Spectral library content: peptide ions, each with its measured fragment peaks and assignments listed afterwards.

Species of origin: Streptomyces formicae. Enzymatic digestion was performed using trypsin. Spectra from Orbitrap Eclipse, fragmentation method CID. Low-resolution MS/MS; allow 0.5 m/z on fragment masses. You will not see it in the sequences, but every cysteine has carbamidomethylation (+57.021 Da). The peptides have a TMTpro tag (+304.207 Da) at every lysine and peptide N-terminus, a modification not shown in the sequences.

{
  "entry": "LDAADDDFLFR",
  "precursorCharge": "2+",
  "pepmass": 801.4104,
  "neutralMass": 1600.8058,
  "peakList": [[390.29, 6, "a1"], [418.30, 25, "b1"], [451.39, 15], [533.30, 65, "b2"], [582.34, 93, "y4"], [583.31, 10, "y4 isotope"], [604.31, 11, "b3"], [623.31, 6], [654.26, 11], [675.33, 9, "b4"], [680.31, 39, "y5-NH3"], [683.86, 6], [687.35, 7], [695.36, 6], [697.43, 64, "y5"], [698.36, 6, "y5 isotope"], [709.32, 10], [710.73, 14], [727.86, 18], [728.31, 8], [740.85, 19], [751.36, 11], [751.91, 30], [764.43, 13], [764.87, 22], [765.89, 35], [766.82, 8], [769.43, 23], [770.08, 9], [783.31, 29], [783.70, 13], [784.39, 10], [789.58, 10], [790.46, 38, "b5"], [791.34, 8, "b5 isotope"], [792.33, 27, "precursor-H2O^2+"], [812.41, 45, "y6"], [813.34, 5, "y6 isotope"], [857.33, 23], [870.92, 7], [886.86, 16], [905.46, 58, "b6"], [906.66, 9], [907.45, 6], [927.37, 10, "y7"], [976.96, 6], [998.47, 9, "y8"], [1019.63, 6], [1020.42, 100, "b7"], [1021.39, 10, "b7 isotope"], [1069.49, 86, "y9"], [1070.45, 13, "y9 isotope"], [1167.59, 15, "b8"], [1184.51, 44, "y10"], [1280.55, 13, "b9"], [1372.68, 13], [1427.59, 11, "b10"], [1441.63, 23], [1442.63, 10], [1443.66, 19], [1444.67, 50], [1445.66, 42], [1446.70, 54], [1447.60, 35]]
}
P(correct): 0.99

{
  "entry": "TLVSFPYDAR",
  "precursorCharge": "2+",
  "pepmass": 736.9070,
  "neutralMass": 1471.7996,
  "peakList": [[246.15, 28, "y2"], [406.25, 9, "b1"], [418.29, 4], [451.22, 4], [517.34, 3], [519.27, 9, "b2"], [566.22, 4], [604.30, 6, "y5-NH3"], [616.42, 3], [618.40, 19, "b3"], [621.30, 9, "y5"], [629.89, 3], [654.30, 3], [666.29, 3], [671.37, 29], [671.91, 2], [672.31, 3], [684.44, 5], [687.46, 6, "b4-H2O"], [693.22, 2], [701.53, 4], [702.04, 7], [705.43, 9, "b4"], [705.94, 3], [710.61, 12], [714.68, 2], [714.98, 4], [715.60, 6], [716.09, 5], [718.94, 3], [719.40, 3], [722.97, 3], [725.07, 3], [727.98, 21, "precursor-H2O^2+"], [765.38, 4], [765.87, 4], [768.31, 4, "y6"], [802.52, 23], [803.47, 2], [834.49, 10, "b5-H2O"], [852.52, 21, "b5"], [853.45, 3, "b5 isotope"], [855.37, 12, "y7"], [856.45, 3, "y7 isotope"], [954.41, 10, "y8"], [956.55, 3], [1024.98, 4], [1026.53, 4], [1055.57, 4], [1067.58, 13, "y9"], [1068.66, 4, "y9 isotope"], [1112.60, 3, "b7"], [1168.63, 4], [1227.64, 100, "b8"], [1228.66, 16, "b8 isotope"], [1243.68, 7], [1298.71, 4, "b9"], [1312.74, 25], [1313.69, 8], [1314.73, 5], [1315.68, 46], [1316.68, 30], [1317.68, 12], [1318.69, 13]]
}
P(correct): 0.99